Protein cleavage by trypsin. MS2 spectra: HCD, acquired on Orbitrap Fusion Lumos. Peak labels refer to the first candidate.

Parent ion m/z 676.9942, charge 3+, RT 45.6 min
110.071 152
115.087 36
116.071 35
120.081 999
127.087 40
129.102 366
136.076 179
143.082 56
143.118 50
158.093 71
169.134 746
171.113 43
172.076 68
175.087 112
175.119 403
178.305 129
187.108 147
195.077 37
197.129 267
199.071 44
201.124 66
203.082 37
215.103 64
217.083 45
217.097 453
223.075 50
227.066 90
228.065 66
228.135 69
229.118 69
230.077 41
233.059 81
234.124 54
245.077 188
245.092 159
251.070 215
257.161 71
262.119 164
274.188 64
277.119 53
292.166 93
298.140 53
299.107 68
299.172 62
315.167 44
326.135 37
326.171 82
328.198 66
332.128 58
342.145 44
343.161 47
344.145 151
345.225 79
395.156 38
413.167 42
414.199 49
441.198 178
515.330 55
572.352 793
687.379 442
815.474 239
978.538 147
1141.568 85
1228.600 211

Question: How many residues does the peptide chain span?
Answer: Its length is 18 residues.

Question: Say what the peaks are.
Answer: 175.119: y1 +R | 274.188: y2 +V | 345.225: y3 +A | 515.330: y5 +GI | 572.352: y6 +G | 687.379: y7 +D | 815.474: y8 +K | 978.538: y9 +Y | 1141.568: y10 +M[+31.9898] | 1228.600: y11 +S | 262.119: b2 +FN | 158.093: y1-NH3 | 257.161: y2-NH3 | 328.198: y3-NH3 | 245.092: b2-NH3 | 342.145: b3-NH3 | 234.124: a2 | 143.118: internal GI-CO | 169.134: internal PV-CO | 171.113: internal GI | 187.108: internal VS | 197.129: internal PV | 201.124: internal VE-CO | 215.103: internal DV | 217.083: internal ED-CO | 223.075: internal SM[+31.9898]-CO | 227.066: internal ED-H2O | 228.135: internal GGI | 229.118: internal VE | 230.077: internal DGG | 233.059: internal SM[+31.9898]-H2O | 245.077: internal ED | 251.070: internal SM[+31.9898] | 292.166: internal YK | 299.172: internal GGIA | 326.135: internal VED-H2O | 326.171: internal PVE | 343.161: internal DGGI | 344.145: internal VED | 441.198: internal PVED | 120.081: immonium F | 136.076: immonium Y

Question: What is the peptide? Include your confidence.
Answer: FNPVEDVSM[+31.9898]YKDGGIAVR
Assignment confidence: 90%

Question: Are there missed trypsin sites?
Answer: Cleavage did not occur after K11; the total is 1.

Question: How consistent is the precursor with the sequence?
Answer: Theoretical m/z = 676.9947, thus error = -0.7 ppm.

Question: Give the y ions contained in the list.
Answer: y1, y2, y3, y5, y6, y7, y8, y9, y10 and y11.